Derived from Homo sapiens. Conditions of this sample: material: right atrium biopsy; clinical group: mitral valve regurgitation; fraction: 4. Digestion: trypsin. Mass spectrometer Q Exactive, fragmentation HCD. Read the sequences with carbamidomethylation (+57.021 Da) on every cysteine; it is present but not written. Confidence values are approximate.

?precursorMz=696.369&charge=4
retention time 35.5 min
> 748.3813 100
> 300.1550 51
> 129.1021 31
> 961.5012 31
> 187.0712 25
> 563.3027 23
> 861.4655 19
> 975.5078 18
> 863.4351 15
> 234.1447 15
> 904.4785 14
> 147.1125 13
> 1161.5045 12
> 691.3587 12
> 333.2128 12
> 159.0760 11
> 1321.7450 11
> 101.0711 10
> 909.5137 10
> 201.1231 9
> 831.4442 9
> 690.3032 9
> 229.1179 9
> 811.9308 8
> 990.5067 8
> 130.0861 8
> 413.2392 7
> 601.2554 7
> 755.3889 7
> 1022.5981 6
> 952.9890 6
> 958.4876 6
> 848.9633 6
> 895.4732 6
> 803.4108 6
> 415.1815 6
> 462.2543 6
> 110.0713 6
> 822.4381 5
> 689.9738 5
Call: DALLGSKPNKPSLPSSSQNLGQTEVSK [99%]
Modified residues: none
Chemical formula: C118H200N34O43
Calculated mass: 2781.4509 Da
Bond coverage: 13 of 26
Neutral mass: 2781.447 Da
Order not fixed by the main ion series: D1-A2, G5-L13, P14-Q18
Fragment ions: y7 748.3813, b3 300.1550, y1-H2O 129.1021, b19^2+ 961.5012, b2 187.0712, y5 563.3027, y8 861.4655, y9 975.5078, y2 234.1447, b18^2+ 904.4785, y1 147.1125, y6 691.3587, y3 333.2128, a2 159.0760, b13 1321.7450, Imm-Q 101.0711, int(SL) 201.1231, b17-H2O^2+ 831.4442, int(EV) 229.1179, y1-NH3 130.0861, b4 413.2392, int(PSSSQN) 601.2554, b19-NH3^2+ 952.9890, y9-NH3 958.4876, b18-H2O^2+ 895.4732, y4 462.2543